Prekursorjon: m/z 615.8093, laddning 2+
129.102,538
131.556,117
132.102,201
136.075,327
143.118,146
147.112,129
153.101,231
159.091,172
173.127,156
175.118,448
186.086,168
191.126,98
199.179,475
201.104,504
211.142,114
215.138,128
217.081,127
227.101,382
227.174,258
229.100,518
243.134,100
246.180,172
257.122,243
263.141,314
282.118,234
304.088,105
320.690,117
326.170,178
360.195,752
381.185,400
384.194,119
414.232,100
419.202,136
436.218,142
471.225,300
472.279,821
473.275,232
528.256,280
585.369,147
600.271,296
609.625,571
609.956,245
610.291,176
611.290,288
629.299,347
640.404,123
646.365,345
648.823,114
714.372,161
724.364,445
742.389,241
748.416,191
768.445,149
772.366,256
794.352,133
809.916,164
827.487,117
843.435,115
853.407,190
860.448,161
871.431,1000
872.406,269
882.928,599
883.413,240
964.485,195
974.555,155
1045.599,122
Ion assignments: y1 = 132.102; y2 = 263.141; y3 = 360.195; b3 = 282.118; b4 = 381.185; b5 = 528.256; b6 = 629.299; b7 = 742.389; b8 = 871.431; b8^2 = 436.218; y4-H2O = 471.225; b6-H2O = 611.290; b8-H2O = 853.407; a8 = 843.435
Proposed sequence: SGHVFTIEPMI [firm]
Modifications: none | Chemical formula: C56H87N13O16S | Theoretical neutral mass: 1229.6114 Da | Stretches of unproven order: S1-H3

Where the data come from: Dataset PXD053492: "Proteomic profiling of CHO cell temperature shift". The specimen is from Cricetulus griseus. The sample: strain: CHO-K1 (monoclonal antibody producing); material: cells; medium: SFM-II; treatment: 37 °C (no shift). The enzyme used for digestion was trypsin. MS2 spectra: HCD, acquired on Orbitrap Eclipse.